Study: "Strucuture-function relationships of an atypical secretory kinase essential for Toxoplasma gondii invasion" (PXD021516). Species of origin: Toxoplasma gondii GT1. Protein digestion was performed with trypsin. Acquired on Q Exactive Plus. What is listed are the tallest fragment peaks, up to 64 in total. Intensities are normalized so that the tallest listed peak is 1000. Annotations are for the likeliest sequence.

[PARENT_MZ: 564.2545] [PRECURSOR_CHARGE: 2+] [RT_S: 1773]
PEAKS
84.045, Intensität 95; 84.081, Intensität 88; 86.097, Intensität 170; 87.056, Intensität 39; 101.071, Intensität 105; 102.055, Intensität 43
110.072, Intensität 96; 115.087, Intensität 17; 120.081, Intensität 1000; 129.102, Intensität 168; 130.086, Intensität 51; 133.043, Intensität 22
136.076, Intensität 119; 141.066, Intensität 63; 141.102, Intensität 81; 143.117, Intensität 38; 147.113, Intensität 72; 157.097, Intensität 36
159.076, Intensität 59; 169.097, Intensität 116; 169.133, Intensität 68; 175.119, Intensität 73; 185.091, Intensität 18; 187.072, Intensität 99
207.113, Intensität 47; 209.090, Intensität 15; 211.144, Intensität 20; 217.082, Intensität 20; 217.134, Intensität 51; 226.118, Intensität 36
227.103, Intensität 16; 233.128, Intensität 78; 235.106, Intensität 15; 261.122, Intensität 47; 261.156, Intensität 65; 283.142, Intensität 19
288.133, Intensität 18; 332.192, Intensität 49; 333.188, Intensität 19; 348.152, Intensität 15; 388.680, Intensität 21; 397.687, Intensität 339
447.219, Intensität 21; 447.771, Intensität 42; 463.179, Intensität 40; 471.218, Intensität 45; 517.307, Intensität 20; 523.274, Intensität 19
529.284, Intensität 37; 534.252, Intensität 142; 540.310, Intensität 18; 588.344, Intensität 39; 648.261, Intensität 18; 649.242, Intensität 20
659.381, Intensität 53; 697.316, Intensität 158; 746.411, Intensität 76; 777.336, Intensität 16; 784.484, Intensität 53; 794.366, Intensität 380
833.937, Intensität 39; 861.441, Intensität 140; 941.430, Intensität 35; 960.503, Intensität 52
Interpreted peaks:
  84.081 K-NH3 immonium
  87.056 N immonium
  120.081 F immonium
  129.102 y1-H2O+
  130.086 y1-NH3+
  136.076 Y immonium
  147.113 y1+
  159.076 a2+
  187.072 b2+
  233.128 internal PY-CO
  261.122 internal PY
  261.156 y2+
  332.192 y3+
  348.152 internal PYS
  388.680 y7-H2O++
  397.687 y7++
  447.219 y4+
  463.179 internal PYSD
  471.218 y8++
  534.252 y5+
  648.261 internal PYSDAN
  697.316 y6+
  777.336 y7-NH3+
  794.366 y7+
  941.430 y8+
First choice: ADFPYSDANK
Estimated probability: 99%
Close rivals: n/a
Modified residues: none
Elemental formula: C50H70N12O18
Error: +1.2 ppm
Intensity explained: 62%
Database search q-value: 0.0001
Source protein: Putative cytochrome c (TGGT1_219750, A0A125YIF4)
Observed mass: 1126.494 Da
Residues whose order the peaks leave open: A1-D2